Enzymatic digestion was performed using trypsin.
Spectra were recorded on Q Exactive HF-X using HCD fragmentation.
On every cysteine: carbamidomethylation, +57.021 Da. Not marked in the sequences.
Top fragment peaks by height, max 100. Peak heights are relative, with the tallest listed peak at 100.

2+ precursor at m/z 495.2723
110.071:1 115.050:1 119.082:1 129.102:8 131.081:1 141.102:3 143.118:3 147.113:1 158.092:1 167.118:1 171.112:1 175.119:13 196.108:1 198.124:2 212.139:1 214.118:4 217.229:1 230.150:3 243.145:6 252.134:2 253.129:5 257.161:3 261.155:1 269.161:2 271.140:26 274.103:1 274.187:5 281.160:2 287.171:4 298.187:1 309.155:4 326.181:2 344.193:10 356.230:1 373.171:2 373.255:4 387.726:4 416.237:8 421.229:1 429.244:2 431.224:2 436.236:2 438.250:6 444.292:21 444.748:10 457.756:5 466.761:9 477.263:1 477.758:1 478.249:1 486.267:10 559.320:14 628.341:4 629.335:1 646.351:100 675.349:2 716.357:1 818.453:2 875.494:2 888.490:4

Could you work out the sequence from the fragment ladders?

A precursor at m/z 495.2723 with charge 2+ means a neutral mass of 988.530 Da.

With water plus a proton (19.018) as the starting point, the y ladder from the C-terminus reads:
y1 175.119: +156.101 = R
y2 274.187: +99.068 = V
y3 373.255: +99.068 = V
y4 444.292: +71.037 = A
y5 559.320: +115.028 = D
y6 646.351: +87.031 = S
y 888.490: +242.139 = a gap, perhaps E + L/I, or K + N
How far from the last y ion to MH+? 101.05 = T

b ions read from the N-terminal end; the starting point is a proton (1.007):
b 344.193: +343.186 = residues left unassigned
b 431.224: +87.031 = S
b 716.357: +285.133 = a gap, perhaps E + R, or V + W
Gap from the last b ion to MH+ - H2O: 255.17 = a gap, perhaps R + V

Combined: T(242.139 Da)SDAVVR. These steps give only the mass of each gap.

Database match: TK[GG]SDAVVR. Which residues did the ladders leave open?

K[GG] accounts for the 242.139 gap (calc. 242.138).
The peptide's calculated mass is 988.530 Da.

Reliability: 99%
Ions assigned: 143.118 int. AV-28 | 158.092 y1-17 | 171.112 int. AV | 175.119 y1 | 257.161 y2-17 | 274.103 int. SDA | 274.187 y2 | 326.181 b2-18 | 344.193 b2 | 356.230 y3-17 | 373.171 int. SDAV | 373.255 y3 | 431.224 b3 | 436.236 y7-17^2 | 444.292 y4 | 444.748 y7^2 | 486.267 precursor-18^2 | 559.320 y5 | 628.341 y6-18 | 646.351 y6 | 716.357 b6 | 888.490 y7